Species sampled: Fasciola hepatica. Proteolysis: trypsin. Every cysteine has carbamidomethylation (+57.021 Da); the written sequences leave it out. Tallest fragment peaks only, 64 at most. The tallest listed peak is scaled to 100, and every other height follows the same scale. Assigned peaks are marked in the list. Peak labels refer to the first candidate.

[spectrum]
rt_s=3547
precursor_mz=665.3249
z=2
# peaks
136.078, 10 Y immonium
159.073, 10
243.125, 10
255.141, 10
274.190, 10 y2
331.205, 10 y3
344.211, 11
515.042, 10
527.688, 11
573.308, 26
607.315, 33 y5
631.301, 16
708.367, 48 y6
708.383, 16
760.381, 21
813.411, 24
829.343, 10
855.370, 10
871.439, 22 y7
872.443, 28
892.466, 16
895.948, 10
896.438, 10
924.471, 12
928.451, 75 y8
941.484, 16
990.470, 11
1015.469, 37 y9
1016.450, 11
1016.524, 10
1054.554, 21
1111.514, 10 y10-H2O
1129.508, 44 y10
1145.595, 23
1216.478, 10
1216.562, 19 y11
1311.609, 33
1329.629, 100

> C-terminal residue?
That is arginine (R).

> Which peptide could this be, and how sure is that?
{"LSNSGYTFEGVR": "very high, 99%"}

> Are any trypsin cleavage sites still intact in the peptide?
No missed cleavages.

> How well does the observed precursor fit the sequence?
m/z (calc) = 665.3253; error = -0.6 ppm.